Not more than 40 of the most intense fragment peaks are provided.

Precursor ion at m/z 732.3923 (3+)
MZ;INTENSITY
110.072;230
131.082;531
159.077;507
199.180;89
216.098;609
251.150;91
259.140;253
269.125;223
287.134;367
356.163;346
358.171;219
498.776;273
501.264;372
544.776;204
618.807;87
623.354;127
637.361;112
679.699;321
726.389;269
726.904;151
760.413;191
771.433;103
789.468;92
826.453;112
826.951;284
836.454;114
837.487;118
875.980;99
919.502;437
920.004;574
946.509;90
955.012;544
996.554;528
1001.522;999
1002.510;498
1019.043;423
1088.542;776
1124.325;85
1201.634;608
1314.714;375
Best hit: SAGAASVSLHLLSPGSHSLFTR [0.99]
Modifications: none
Formula: C96H155N29O30
Calculated mass: 2194.1495 Da
Error: +2.6 ppm
Matched intensity: 78%
Organism: Homo sapiens
Observed mass: 2194.155 Da
Order taken from the database: S1-A2, S8-L9, P14-S16, S18-R22
Peaks accounted for: Imm-H at 110.072 | a2 at 131.082 | b2 at 159.077 | b3 at 216.098 | internal-LH at 251.150 | y2-17 at 259.140 | b4-18 at 269.125 | b4 at 287.134 | b5 at 358.171 | y9^2+ at 501.264 | y10^2+ at 544.776 | y5 at 623.354 | b14-18^2+ at 637.361 | y20^3+ at 679.699 | y13^2+ at 726.389 | y6 at 760.413 | y15^2+ at 826.453 | y16^2+ at 875.980 | y17^2+ at 919.502 | y17^2+ isotope at 920.004 | y18-17^2+ at 946.509 | y18^2+ at 955.012 | y9 at 1001.522 | y20^2+ at 1019.043 | y10 at 1088.542 | y11 at 1201.634 | y12 at 1314.714

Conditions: Sample species: Homo sapiens. Spectra were acquired by HCD fragmentation.